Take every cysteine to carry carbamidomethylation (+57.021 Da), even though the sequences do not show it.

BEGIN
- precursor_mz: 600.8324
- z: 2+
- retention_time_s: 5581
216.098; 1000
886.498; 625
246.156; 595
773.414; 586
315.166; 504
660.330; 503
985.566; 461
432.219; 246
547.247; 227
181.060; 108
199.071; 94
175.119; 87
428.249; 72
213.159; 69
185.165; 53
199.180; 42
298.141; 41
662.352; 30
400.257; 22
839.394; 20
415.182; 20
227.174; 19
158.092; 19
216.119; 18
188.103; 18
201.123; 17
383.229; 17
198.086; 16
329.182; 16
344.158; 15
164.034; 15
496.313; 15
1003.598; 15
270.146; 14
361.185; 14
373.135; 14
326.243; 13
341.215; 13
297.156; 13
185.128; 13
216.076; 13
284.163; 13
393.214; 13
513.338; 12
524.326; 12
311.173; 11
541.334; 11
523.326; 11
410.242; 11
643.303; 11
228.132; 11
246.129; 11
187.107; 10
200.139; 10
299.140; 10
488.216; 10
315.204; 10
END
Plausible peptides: {"SQVLLIDADAR": "99%"}
PTMs: none
Theoretical neutral mass: 1199.6510 Da
Explained intensity: 93%
Cleavages seen: 9 of 10
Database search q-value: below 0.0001
Protein's organism: Bdellovibrio bacteriovorus
Order taken from the database: S1-Q2
Identified fragments:
| m/z | ion |
|---|---|
| 175.119 | y1 |
| 246.156 | y2 |
| 361.185 | y3 |
| 432.219 | y4 |
| 547.247 | y5 |
| 660.330 | y6 |
| 773.414 | y7 |
| 886.498 | y8 |
| 985.566 | y9 |
| 216.098 | b2 |
| 315.166 | b3 |
| 428.249 | b4 |
| 541.334 | b5 |
| 158.092 | y1-NH3 |
| 344.158 | y3-NH3 |
| 643.303 | y6-NH3 |
| 198.086 | b2-H2O |
| 199.071 | b2-NH3 |
| 297.156 | b3-H2O |
| 298.141 | b3-NH3 |
| 410.242 | b4-H2O |
| 523.326 | b5-H2O |
| 188.103 | a2 |
| 400.257 | a4 |
| 513.338 | a5 |
| 185.165 | internal-VL-CO |
| 199.180 | internal-LL-CO |
| 200.139 | internal-QV-CO |
| 213.159 | internal-VL |
| 227.174 | internal-LL |
| 228.132 | internal-QV |
| 326.243 | internal-VLL |
| 341.215 | internal-QVL |
| 373.135 | internal-DADA |
| 415.182 | internal-IDAD |

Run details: Recorded for this sample: organism: Bdellovibrio bacteriovorus; material: cells; extract: whole cell extract; method: Q Exactive, HCD, 120 min gradient. Proteolysis: trypsin. Tandem mass spectra were obtained by HCD.